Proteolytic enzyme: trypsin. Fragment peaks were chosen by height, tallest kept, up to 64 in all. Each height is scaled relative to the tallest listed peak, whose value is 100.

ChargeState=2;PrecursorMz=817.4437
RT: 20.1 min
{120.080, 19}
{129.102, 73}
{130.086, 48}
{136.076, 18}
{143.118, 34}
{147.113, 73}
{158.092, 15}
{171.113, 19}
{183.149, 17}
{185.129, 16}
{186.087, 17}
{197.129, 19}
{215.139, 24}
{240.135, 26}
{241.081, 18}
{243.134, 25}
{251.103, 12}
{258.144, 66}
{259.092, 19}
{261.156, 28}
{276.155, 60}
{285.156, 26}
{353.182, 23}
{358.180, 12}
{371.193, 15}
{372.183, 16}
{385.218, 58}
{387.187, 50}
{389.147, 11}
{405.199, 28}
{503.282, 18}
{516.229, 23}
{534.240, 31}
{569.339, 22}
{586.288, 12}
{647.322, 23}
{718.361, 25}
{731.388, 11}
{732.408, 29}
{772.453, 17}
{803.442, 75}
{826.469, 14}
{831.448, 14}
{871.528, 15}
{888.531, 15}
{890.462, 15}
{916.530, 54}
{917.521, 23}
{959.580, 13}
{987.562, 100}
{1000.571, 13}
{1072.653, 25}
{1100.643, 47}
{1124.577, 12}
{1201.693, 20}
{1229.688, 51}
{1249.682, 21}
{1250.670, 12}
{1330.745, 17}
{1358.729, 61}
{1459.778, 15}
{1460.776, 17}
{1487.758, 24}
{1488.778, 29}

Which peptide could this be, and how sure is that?
RLDALYALALEEEK, probability 99%

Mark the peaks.
| m/z | ion |
|---|---|
| 147.113 | y1 |
| 276.155 | y2 |
| 405.199 | y3 |
| 534.240 | y4 |
| 647.322 | y5 |
| 718.361 | y6 |
| 831.448 | y7 |
| 1249.682 | y11 |
| 385.218 | b3 |
| 569.339 | b5 |
| 732.408 | b6 |
| 803.442 | b7 |
| 916.530 | b8 |
| 987.562 | b9 |
| 1100.643 | b10 |
| 1229.688 | b11 |
| 1358.729 | b12 |
| 1487.758 | b13 |
| 129.102 | y1-H2O |
| 130.086 | y1-NH3 |
| 258.144 | y2-H2O |
| 387.187 | y3-H2O |
| 516.229 | y4-H2O |
| 1459.778 | y13-H2O |
| 888.531 | a8 |
| 959.580 | a9 |
| 1072.653 | a10 |
| 1201.693 | a11 |
| 1330.745 | a12 |
| 185.129 | internal-AL |
| 215.139 | internal-LE-CO |
| 241.081 | internal-EE-H2O |
| 243.134 | internal-LE |
| 259.092 | internal-EE |
| 136.076 | immonium Y |
| 917.521 | b8 iso1 |
| 1250.670 | y11 iso1 |
| 1460.776 | y13-H2O iso1 |
| 1488.778 | b13 iso1 |